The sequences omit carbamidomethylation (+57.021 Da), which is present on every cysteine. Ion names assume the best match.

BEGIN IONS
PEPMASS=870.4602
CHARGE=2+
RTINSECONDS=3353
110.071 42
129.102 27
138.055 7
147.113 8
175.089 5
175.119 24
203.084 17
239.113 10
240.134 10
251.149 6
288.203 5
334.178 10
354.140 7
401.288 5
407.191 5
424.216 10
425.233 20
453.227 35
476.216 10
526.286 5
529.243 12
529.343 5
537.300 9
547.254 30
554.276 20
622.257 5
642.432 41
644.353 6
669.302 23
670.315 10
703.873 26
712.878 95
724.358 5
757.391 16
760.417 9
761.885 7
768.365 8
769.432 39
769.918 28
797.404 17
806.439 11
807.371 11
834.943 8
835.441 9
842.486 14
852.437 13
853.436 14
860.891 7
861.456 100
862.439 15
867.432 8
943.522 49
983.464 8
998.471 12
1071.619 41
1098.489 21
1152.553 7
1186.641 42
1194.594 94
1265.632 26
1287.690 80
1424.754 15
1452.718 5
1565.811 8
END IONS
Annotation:
- y1, 175.12
- y2, 288.20
- y3, 401.29
- y4, 529.34
- y5, 642.43
- y8, 943.52
- y9, 1071.62
- y10, 1186.64
- y11, 1287.69
- y11++, 644.35
- y12, 1424.75
- y12++, 712.88
- y14++, 834.94
- b2, 203.08
- b4, 453.23
- b5, 554.28
- b6, 669.30
- b7, 797.40
- b9, 983.46
- b10, 1098.49
- b12++, 670.32
- b13, 1452.72
- b14, 1565.81
- y12-H2O++, 703.87
- y13-H2O++, 760.42
- a2, 175.09
- a4, 425.23
- parent-H2O++, 861.46
- internal-HT, 239.11
- internal-LH, 251.15
- internal-HTD, 354.14
- immonium H, 110.07
- y14++ 13C, 835.44
Peptide: AMLHTDKGEDLQLIR
Confidence in the match: 99%
PTMs: none; Formula: C74H126N22O24S; Calculated monoisotopic mass: 1738.9036 Da; Error: +1.3 ppm; Intensity explained: 63%; Bonds covered: 13 of 14; Observed mass: 1738.906 Da

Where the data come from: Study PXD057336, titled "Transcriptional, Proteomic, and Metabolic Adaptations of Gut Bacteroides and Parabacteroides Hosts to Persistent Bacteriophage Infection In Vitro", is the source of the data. The enzyme used for digestion was trypsin. Run on Orbitrap Exploris 480, fragmented with HCD.